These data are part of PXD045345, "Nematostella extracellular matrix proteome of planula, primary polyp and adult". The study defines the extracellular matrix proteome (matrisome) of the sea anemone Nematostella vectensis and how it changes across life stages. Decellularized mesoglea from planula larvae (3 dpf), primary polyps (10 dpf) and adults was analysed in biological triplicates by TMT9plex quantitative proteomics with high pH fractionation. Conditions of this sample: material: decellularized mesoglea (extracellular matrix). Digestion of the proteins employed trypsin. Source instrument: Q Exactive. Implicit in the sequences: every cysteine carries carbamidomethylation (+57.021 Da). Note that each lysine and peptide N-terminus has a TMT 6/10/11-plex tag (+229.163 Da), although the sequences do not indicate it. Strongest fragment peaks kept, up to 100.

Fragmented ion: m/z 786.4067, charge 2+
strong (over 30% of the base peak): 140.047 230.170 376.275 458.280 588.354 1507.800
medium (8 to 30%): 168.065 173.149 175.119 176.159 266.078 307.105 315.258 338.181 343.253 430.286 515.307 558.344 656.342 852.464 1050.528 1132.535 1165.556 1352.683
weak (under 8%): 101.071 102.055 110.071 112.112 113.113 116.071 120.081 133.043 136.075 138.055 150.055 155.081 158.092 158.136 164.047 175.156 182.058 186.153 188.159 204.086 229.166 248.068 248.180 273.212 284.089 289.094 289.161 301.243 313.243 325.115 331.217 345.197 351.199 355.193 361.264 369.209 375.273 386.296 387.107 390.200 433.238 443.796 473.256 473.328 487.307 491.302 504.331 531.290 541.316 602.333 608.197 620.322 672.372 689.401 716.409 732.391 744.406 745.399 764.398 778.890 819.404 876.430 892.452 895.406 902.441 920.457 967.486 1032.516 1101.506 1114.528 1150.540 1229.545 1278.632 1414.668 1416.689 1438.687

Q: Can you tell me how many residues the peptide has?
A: It contains 9 residues.

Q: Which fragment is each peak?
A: y1+ = 376.28 | y2+ = 491.30 | y3+ = 588.35 | y4+ = 689.40 | y5+ = 852.46 | y6+ = 967.49 | y7+ = 1114.53 | y8+ = 1229.55 | b1+ = 343.25 | b2+ = 458.28 | y4-NH3+ = 672.37 | y7-CH4SO+ = 1050.53 | y8-CH4SO+ = 1165.56 | b3-CH4SO+ = 541.32 | b4-CH4SO+ = 656.34 | b5-CH4SO+ = 819.40 | b6-CH4SO+ = 920.46 | b8-CH4SO+ = 1132.54 | a1+ = 315.26 | a2+ = 430.29 | imm. Y = 136.08 | tag ion = 230.17

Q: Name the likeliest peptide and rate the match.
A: {"IDM[Oxidation]DYTPDK": 0.99}

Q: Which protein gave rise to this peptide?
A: Vitellogenin (NEMVEDRAFT_v1g205229, A7S177), residues 995 to 1003.

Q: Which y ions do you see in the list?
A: y1, y2, y3, y4, y5, y6, y7 and y8.

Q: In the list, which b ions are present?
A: b1 and b2.